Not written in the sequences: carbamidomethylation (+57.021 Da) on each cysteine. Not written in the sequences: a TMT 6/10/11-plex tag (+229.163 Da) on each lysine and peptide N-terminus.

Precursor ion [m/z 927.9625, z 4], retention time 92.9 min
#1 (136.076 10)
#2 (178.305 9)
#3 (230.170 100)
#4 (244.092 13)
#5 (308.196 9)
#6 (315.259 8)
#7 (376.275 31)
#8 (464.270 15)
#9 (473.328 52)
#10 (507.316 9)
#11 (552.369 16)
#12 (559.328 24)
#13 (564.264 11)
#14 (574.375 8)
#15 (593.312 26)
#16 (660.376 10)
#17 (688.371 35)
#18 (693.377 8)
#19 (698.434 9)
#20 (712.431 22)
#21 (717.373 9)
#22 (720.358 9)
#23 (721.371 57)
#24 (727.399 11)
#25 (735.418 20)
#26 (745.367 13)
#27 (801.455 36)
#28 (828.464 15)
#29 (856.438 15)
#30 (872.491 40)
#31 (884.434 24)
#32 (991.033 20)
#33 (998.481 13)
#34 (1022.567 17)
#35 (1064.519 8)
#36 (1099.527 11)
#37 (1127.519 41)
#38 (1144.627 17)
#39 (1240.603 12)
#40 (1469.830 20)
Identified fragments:
- 136.076: immonium Y
- 230.170: whole tag
- 376.275: y1+
- 464.270: b2+
- 473.328: y2+
- 574.375: y3+
- 593.312: b3+
- 693.377: a4+
- 721.371: b4+
- 856.438: a5+
- 884.434: b5+
- 998.481: b6+
- 1099.527: a7+
- 1127.519: b7+
- 1240.603: b8+
Best match: YAEQYNEILTQCCAEADKESCLTPK
Confidence in the match: 90%
Formula: C150[13C]12H257N36[15N]3O53S3
Monoisotopic mass: 3707.8090 Da
Precursor mass error: +3.2 ppm
Backbone bonds with an ion: 10 of 24
From protein: Albumin (Alb, P07724)
Position in protein: 181-205
Specificity: one end was not made by the enzyme

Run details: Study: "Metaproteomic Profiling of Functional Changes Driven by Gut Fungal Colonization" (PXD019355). Species sampled: Mus musculus. The sample: material: jejunal tissue. The proteins were cleaved with trypsin. Setup: Orbitrap Fusion Lumos, HCD.